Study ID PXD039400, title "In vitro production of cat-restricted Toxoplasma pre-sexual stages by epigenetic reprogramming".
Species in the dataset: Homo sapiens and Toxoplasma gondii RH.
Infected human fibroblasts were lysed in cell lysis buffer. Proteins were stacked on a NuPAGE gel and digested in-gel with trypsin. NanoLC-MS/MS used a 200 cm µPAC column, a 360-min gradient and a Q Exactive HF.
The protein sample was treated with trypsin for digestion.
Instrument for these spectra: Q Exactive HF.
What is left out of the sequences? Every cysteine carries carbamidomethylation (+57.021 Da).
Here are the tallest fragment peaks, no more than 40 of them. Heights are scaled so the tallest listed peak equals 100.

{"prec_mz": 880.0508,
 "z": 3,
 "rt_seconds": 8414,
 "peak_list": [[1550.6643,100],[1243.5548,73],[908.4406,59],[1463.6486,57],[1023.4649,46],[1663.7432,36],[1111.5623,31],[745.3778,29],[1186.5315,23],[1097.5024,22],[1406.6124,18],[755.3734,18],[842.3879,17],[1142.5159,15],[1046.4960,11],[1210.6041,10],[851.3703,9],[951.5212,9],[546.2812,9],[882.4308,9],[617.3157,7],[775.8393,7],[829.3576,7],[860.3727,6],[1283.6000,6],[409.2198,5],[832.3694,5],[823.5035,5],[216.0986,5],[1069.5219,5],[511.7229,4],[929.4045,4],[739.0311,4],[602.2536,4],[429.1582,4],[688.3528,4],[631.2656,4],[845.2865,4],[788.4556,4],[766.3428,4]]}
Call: TNESEDDALLSGYGYDYGAAHSFR (prob. 99%)
Formula: C114H160N30O43; Mass error: +1.9 ppm; Cleavages seen: 14 of 23; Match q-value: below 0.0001; Species: Toxoplasma gondii; Measured neutral mass: 2637.131 Da; Order not fixed by the main ion series: T1-N2, E3-L9, S22-R24
Peak annotations: 216.0986 (b2) | 409.2198 (y3) | 546.2812 (y4) | 617.3157 (y5) | 688.3528 (y6) | 745.3778 (y7) | 775.8393 (y14²⁺) | 832.3694 (y15²⁺) | 845.2865 (b8-NH3) | 908.4406 (y8) | 1023.4649 (y9) | 1186.5315 (y10) | 1243.5548 (y11) | 1406.6124 (y12) | 1463.6486 (y13) | 1550.6643 (y14) | 1663.7432 (y15)